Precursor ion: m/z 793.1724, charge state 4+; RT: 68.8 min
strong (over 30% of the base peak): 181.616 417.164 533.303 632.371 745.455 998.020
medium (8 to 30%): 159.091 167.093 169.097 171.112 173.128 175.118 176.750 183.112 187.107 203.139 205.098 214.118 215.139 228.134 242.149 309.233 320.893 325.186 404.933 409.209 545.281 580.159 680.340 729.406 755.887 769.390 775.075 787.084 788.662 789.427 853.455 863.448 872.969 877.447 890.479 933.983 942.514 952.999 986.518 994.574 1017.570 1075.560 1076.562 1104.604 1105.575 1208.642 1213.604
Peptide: VDGFGLFKERNFLTELQASGSQLVGTSLR (prob. 90%)
Modified residues: none
Chemical formula: C141H225N39O44
Calculated monoisotopic mass: 3168.6568 Da
Matched intensity: 43%
Cleavages seen: 9 of 28
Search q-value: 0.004
From protein: Nuclear protein localization protein 4 homolog (Npl4, Q9VBP9)
Organism: Drosophila melanogaster
Residues whose order the peaks leave open: V1-E15, G20-Q22, G25-L28
Fragment assignments:
* 171.112 = internal-GL
* 175.118 = y1
* 187.107 = a2
* 205.098 = internal-GF
* 215.139 = internal-LT
* 242.149 = internal-LQ
* 533.303 = y5
* 632.371 = y6
* 745.455 = y7
* 788.662 = parent-H2O 4+
* 877.447 = b15 2+
* 933.983 = b16 2+
* 998.020 = b17 2+
* 1017.570 = y10
* 1104.604 = y11
* 1208.642 = y22-H2O 2+

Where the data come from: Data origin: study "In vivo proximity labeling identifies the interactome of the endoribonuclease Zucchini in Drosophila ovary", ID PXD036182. Source organism: Drosophila melanogaster. The peptides result from digestion with trypsin. Spectra from Orbitrap Eclipse, fragmentation method HCD.